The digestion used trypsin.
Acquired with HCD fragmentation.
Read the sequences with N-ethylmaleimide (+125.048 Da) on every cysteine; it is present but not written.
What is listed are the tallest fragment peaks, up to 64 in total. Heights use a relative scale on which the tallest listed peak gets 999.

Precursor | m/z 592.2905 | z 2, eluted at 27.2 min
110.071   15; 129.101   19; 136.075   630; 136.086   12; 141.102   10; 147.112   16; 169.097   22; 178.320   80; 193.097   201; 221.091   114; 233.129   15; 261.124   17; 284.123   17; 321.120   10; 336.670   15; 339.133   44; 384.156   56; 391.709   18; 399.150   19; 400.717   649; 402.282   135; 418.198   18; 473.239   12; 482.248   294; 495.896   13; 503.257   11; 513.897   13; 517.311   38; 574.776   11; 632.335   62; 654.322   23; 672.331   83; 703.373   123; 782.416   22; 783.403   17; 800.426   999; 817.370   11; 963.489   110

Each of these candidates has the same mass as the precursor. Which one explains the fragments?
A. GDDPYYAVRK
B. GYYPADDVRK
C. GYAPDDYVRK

B fits best. Matching the b and y ions to the spectrum gives 2 for A, 11 for B and 5 for C.

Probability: 99%
Assignments: 800.426 -> y7, 400.717 -> y7^2+, 136.075 -> imm Y, 482.248 -> y8^2+, 193.097 -> a2, 402.282 -> y3, 703.373 -> y6, 221.091 -> b2, 963.489 -> y8, 632.335 -> y5, 384.156 -> b3, 517.311 -> y4, 654.322 -> PADDVR internal, 169.097 -> PA internal, 782.416 -> y7-H2O, 399.150 -> PADD internal, 129.101 -> y1-H2O, 391.709 -> y7-H2O^2+, 261.124 -> YP internal, 284.123 -> PAD internal, 783.403 -> y7-NH3, 147.112 -> y1, 233.129 -> YP-CO internal, 473.239 -> y8-H2O^2+, 141.102 -> PA-CO internal